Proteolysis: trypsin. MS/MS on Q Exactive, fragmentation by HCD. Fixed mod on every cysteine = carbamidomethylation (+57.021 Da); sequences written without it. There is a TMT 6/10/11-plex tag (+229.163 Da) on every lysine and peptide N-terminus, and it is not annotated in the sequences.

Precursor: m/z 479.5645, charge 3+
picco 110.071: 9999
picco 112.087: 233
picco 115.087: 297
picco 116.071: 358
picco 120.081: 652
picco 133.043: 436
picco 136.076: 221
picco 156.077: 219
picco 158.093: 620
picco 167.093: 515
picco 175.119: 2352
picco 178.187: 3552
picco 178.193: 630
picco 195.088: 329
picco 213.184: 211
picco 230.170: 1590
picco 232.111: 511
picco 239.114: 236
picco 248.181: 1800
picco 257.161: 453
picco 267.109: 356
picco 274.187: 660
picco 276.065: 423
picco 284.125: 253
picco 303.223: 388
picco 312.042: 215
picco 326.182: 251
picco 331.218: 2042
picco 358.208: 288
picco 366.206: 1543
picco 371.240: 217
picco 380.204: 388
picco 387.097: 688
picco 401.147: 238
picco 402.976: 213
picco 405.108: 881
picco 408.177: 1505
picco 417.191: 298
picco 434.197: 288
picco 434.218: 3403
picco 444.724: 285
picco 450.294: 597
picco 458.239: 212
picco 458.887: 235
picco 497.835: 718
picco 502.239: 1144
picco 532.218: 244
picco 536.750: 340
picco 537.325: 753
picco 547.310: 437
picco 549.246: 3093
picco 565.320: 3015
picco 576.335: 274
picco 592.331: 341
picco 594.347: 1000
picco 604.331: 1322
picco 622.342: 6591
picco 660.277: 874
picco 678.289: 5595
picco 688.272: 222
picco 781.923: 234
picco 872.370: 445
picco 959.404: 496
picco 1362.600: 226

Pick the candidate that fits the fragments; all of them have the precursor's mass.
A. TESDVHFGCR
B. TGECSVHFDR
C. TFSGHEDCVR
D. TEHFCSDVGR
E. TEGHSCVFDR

Result: C, TFSGHEDCVR.

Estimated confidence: 0.99
Identified fragments: H immonium 110.071 | R-17 immonium 112.087 | F immonium 120.081 | C(cam) immonium 133.043 | y(1)-17 158.093 | int. GH-28 167.093 | y(1) 175.119 | int. GH 195.088 | intact tag 230.170 | int. HE-28 239.114 | y(2)-17 257.161 | int. HE 267.109 | y(2) 274.187 | int. DC 276.065 | a(1) 303.223 | b(1) 331.218 | b(5)(2+) 380.204 | int. EDC-18 387.097 | int. EDC 405.108 | y(6)(2+) 408.177 | y(3)-17 417.191 | y(3) 434.218 | b(6)(2+) 444.724 | a(2) 450.294 | b(7)(2+) 502.239 | y(4)-17 532.218 | a(3) 537.325 | b(3)-18 547.310 | y(4) 549.246 | b(3) 565.320 | a(4) 594.347 | b(4)-18 604.331 | b(4) 622.342 | y(5)-18 660.277 | y(5) 678.289 | y(7) 872.370 | y(8) 959.404